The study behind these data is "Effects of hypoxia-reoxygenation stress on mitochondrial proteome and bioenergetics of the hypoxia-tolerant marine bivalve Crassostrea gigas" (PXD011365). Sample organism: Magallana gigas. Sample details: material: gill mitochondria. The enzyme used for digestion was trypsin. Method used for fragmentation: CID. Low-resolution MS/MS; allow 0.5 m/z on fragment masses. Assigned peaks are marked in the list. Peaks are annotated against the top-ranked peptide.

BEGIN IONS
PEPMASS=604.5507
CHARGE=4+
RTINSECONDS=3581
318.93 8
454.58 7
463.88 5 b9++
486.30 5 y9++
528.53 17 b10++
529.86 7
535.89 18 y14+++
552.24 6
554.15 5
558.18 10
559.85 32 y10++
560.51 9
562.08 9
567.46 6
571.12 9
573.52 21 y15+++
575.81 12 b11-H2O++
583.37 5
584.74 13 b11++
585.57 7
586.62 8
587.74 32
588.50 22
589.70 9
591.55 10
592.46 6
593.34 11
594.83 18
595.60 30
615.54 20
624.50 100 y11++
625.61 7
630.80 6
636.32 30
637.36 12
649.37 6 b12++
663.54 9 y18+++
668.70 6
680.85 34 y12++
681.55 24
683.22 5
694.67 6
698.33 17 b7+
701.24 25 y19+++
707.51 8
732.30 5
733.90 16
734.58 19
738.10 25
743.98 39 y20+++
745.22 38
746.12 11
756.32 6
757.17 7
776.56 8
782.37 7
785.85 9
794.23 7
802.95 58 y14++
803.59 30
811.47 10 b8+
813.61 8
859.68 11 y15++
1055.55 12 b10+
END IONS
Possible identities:
1. ADQLKAAIDEIEFQNGETHTGK: very strong
Molecular formula: C103H163N29O38
Precursor mass error: +1.0 ppm
Matched intensity: 45%